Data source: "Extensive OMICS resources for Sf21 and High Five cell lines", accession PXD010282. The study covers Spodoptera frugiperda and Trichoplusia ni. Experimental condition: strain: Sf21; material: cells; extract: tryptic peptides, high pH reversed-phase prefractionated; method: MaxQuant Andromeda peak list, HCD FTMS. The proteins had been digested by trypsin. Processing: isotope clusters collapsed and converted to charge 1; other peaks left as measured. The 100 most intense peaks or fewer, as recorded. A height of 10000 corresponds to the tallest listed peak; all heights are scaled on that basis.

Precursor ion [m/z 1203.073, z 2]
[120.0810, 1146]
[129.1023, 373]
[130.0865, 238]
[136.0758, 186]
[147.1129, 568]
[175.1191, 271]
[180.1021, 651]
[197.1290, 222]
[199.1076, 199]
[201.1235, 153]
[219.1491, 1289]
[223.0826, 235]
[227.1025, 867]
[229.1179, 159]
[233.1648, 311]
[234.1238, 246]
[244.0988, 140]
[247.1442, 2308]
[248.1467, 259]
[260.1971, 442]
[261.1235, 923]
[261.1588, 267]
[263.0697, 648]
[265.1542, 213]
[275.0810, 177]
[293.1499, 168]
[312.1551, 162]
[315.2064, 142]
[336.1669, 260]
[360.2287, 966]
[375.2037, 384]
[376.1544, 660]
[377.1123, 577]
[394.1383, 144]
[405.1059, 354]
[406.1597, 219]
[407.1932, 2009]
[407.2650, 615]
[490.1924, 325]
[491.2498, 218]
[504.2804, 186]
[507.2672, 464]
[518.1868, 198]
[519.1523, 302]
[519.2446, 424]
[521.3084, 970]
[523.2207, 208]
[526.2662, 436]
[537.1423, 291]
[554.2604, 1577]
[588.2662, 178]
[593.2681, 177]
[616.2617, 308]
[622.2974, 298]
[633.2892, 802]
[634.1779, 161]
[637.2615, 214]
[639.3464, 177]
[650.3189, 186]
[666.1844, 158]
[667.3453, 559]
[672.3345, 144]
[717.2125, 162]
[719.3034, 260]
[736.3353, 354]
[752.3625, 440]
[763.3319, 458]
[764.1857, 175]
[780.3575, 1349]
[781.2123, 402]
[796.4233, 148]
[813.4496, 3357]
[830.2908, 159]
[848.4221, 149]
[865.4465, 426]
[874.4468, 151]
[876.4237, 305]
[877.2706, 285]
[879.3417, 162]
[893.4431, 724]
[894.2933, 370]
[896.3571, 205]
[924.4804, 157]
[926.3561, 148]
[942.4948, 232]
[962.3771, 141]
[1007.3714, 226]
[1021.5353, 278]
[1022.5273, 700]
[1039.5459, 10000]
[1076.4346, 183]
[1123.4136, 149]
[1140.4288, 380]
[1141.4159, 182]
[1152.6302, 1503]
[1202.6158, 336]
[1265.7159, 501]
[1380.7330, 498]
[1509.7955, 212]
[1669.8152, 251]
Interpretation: no peptide assigned
Neutral mass: 2404.131 Da